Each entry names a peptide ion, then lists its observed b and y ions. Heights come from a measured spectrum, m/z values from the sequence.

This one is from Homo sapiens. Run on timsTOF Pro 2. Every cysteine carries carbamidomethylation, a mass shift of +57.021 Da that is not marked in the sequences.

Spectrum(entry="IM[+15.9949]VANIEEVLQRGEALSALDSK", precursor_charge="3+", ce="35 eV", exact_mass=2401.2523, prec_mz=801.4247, Mz=[261.127, 360.195, 431.232, 545.275, 573.809, 637.839, 658.359, 733.409, 743.915, 804.446, 808.436, 872.957, 935.491, 986.521, 1022.039, 1027.551, 1071.574, 1145.091, 1256.656], rel=[27, 100, 30, 28, 54, 39, 39, 30, 29, 45, 89, 46, 35, 45, 52, 6, 55, 34, 55], ion=["b2", "b3", "b4", "b5", "y11^2", "y12^2", "b6", "y7", "y14^2", "y8", "y15^2", "y16^2", "b17^2", "y18^2", "y19^2", "b19^2", "y20^2", "y21^2", "b11"])

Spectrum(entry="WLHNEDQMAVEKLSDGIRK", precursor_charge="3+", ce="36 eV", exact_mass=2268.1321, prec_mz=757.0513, Mz=[437.230, 458.782, 462.204, 473.319, 523.304, 551.273, 563.243, 588.346, 675.378, 680.315, 737.906, 741.346, 788.462, 795.342, 797.888, 859.941, 898.917, 916.557, 916.962, 923.401, 985.492, 1042.034, 1045.600, 1054.441, 1125.478, 1144.668, 1353.589], rel=[80, 54, 70, 62, 85, 61, 54, 50, 93, 57, 79, 79, 40, 40, 45, 49, 100, 9, 76, 69, 41, 36, 41, 45, 15, 72, 41], ion=["b3", "y8^2", "b7^2", "y4", "y9^2", "b4", "b9^2", "y5", "y6", "b5", "y13^2", "b12^2", "y7", "b6", "b13^2", "y15^2", "b15^2", "y8", "y16^2", "b7", "y17^2", "y18^2", "y9", "b8", "b9", "y10", "b11"])

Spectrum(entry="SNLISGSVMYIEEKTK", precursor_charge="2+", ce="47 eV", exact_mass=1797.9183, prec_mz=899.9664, Mz=[202.082, 248.160, 315.166, 376.255, 428.250, 505.298, 515.282, 634.341, 659.336, 747.425, 758.404, 910.488, 1041.529, 1052.508, 1140.597, 1284.650, 1371.682, 1484.766, 1597.851], rel=[42, 93, 100, 58, 69, 18, 63, 37, 68, 74, 8, 19, 31, 19, 46, 56, 50, 30, 45], ion=["b2", "y2", "b3", "y3", "b4", "y4", "b5", "y5", "b7", "y6", "b8", "y7", "y8", "b10", "y9", "y11", "y12", "y13", "y14"])

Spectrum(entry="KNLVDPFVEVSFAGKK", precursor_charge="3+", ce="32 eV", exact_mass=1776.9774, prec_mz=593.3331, Mz=[356.229, 368.721, 403.266, 433.243, 455.298, 457.261, 550.335, 570.325, 571.316, 604.837, 614.832, 637.367, 662.351, 667.377, 736.435, 752.396, 814.446, 816.443, 825.448, 865.478, 913.514, 964.546, 1042.557, 1208.667, 1323.694], rel=[33, 63, 19, 46, 31, 45, 19, 38, 36, 21, 32, 76, 30, 38, 58, 19, 70, 30, 42, 100, 23, 41, 41, 13, 16], ion=["b3", "y7^2", "y4", "y8^2", "b4", "b8^2", "y5", "b5", "b10^2", "y11^2", "b11^2", "y6", "y12^2", "b6", "y7", "b14^2", "b7", "b15^2", "y15^2", "y8", "b8", "y9", "b9", "y11", "y12"])

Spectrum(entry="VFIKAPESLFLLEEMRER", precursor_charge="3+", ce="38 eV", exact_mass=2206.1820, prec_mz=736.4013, Mz=[247.144, 296.155, 360.228, 488.323, 538.282, 559.360, 720.346, 824.922, 849.388, 860.440, 924.488, 962.472, 981.030, 985.572, 1054.564], rel=[24, 36, 17, 17, 31, 28, 3, 100, 35, 50, 33, 16, 29, 19, 15], ion=["b2", "y4^2", "b3", "b4", "y8^2", "b5", "y5", "y13^2", "y6", "y14^2", "y15^2", "y7", "y16^2", "b9", "y17^2"])

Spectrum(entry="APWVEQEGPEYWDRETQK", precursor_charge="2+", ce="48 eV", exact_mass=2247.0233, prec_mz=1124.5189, Mz=[376.219, 661.363, 840.389, 897.410, 1123.505, 1125.532], rel=[83, 55, 68, 54, 32, 100], ion=["y3", "y5", "b7", "b8", "b10", "y8"])

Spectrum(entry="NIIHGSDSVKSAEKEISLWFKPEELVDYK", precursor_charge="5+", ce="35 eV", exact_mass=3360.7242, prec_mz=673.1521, Mz=[310.176, 341.218, 425.203, 478.277, 496.750, 524.271, 526.280, 560.798, 622.331, 634.332, 637.356, 727.372, 733.884, 737.358, 766.398, 798.405, 824.390, 827.430, 895.441, 898.463, 923.458, 992.494, 1012.541, 1048.045, 1112.580, 1120.589, 1121.579, 1156.096, 1220.144, 1267.657], rel=[44, 43, 45, 53, 62, 57, 37, 50, 24, 63, 53, 71, 42, 28, 6, 30, 37, 54, 27, 100, 14, 51, 17, 35, 30, 18, 28, 41, 41, 28], ion=["y2", "b3", "y3", "b4", "y8^2", "y4", "b10^2", "y9^2", "b6", "y10^2", "y5", "y11^2", "b14^2", "b7", "y6", "b15^2", "b8", "y13^2", "y7", "b17^2", "b9", "y8", "y16^2", "b19^2", "y18^2", "y9", "b20^2", "y19^2", "y20^2", "y10"])

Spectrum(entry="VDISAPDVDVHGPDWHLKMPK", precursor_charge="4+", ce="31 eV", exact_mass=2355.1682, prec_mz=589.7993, Mz=[244.166, 375.206, 470.265, 503.301, 604.816, 616.385, 673.345, 709.333, 722.880, 753.444, 780.393, 829.927, 887.441, 935.967, 939.523, 971.486, 1015.002, 1208.625], rel=[63, 37, 59, 55, 70, 36, 62, 36, 57, 40, 39, 57, 70, 100, 7, 74, 54, 85], ion=["y2", "y3", "y7^2", "y4", "y10^2", "y5", "y11^2", "b14^2", "y12^2", "y6", "y13^2", "y14^2", "y15^2", "y16^2", "y7", "y17^2", "y18^2", "y10"])

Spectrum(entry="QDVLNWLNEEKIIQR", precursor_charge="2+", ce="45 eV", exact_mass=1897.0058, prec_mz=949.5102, Mz=[303.178, 343.161, 416.262, 456.245, 529.346, 570.288, 657.441, 756.367, 786.483, 869.452, 915.526, 1029.569, 1112.537, 1142.653, 1328.732, 1482.759, 1555.859], rel=[34, 100, 70, 42, 17, 33, 33, 80, 39, 40, 39, 50, 34, 62, 30, 34, 34], ion=["y2", "b3", "y3", "b4", "y4", "b5", "y5", "b6", "y6", "b7", "y7", "y8", "b9", "y9", "y10", "b12", "y12"])

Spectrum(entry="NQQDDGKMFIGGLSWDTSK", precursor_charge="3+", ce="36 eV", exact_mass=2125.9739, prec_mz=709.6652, Mz=[234.145, 243.109, 335.193, 371.167, 418.711, 450.219, 459.193, 475.733, 486.194, 532.727, 601.221, 605.809, 636.299, 658.243, 671.329, 702.832, 723.331, 763.887, 786.338, 821.401, 836.415, 878.914, 893.436, 917.378, 942.943, 947.425, 950.458, 1063.542, 1064.447, 1177.531, 1210.610, 1291.574, 1341.651, 1526.767], rel=[44, 35, 20, 23, 39, 4, 29, 43, 15, 49, 5, 26, 16, 31, 24, 47, 23, 14, 19, 25, 10, 23, 24, 28, 36, 22, 100, 7, 20, 17, 9, 10, 23, 15], ion=["y2", "b2", "y3", "b3", "y7^2", "y4", "b8^2", "y9^2", "b4", "b9^2", "b5", "y11^2", "y5", "b6", "y12^2", "b13^2", "y6", "y14^2", "b7", "y15^2", "y7", "y16^2", "y8", "b8", "y17^2", "b17^2", "y9", "y10", "b9", "b10", "y11", "b12", "y12", "y14"])

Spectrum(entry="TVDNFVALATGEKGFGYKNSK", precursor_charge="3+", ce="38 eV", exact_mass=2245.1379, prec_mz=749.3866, Mz=[348.188, 693.854, 785.915, 835.449, 843.436, 966.005, 1023.518, 1028.552, 1050.523], rel=[67, 68, 53, 100, 45, 44, 98, 68, 43], ion=["y3", "y13^2", "y15^2", "y16^2", "y7", "y18^2", "y19^2", "y9", "b20^2"])

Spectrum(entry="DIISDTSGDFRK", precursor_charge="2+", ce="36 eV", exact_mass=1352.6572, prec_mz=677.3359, Mz=[229.118, 303.214, 342.202, 429.234, 450.282, 565.309, 622.331, 645.309, 709.363, 810.410, 904.389, 925.437, 1012.469, 1125.553], rel=[38, 83, 59, 30, 48, 21, 45, 24, 35, 93, 60, 84, 100, 39], ion=["b2", "y2", "b3", "b4", "y3", "y4", "y5", "b6", "y6", "y7", "b9", "y8", "y9", "y10"])

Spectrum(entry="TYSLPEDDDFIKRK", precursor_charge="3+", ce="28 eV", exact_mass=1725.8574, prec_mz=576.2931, Mz=[265.118, 303.214, 352.150, 431.309, 461.261, 465.234, 583.296, 631.822, 688.364, 691.461, 731.880, 806.488, 921.515, 1036.542, 1165.585, 1262.638], rel=[22, 26, 18, 29, 28, 36, 30, 100, 40, 18, 56, 14, 15, 8, 17, 2], ion=["b2", "y2", "b3", "y3", "y7^2", "b4", "y9^2", "y10^2", "y11^2", "y5", "y12^2", "y6", "y7", "y8", "y9", "y10"])

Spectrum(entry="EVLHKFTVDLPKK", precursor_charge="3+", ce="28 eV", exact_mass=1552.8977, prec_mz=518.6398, Mz=[229.118, 372.261, 477.774, 479.261, 485.345, 538.329, 600.372, 606.859, 607.356, 663.401, 699.440, 800.488, 947.556, 954.541, 1069.568, 1075.651, 1182.652], rel=[46, 70, 56, 67, 36, 47, 76, 94, 56, 100, 34, 41, 19, 44, 35, 47, 39], ion=["b2", "y3", "b8^2", "b4", "y4", "y9^2", "y5", "y10^2", "b5", "y11^2", "y6", "y7", "y8", "b8", "b9", "y9", "b10"])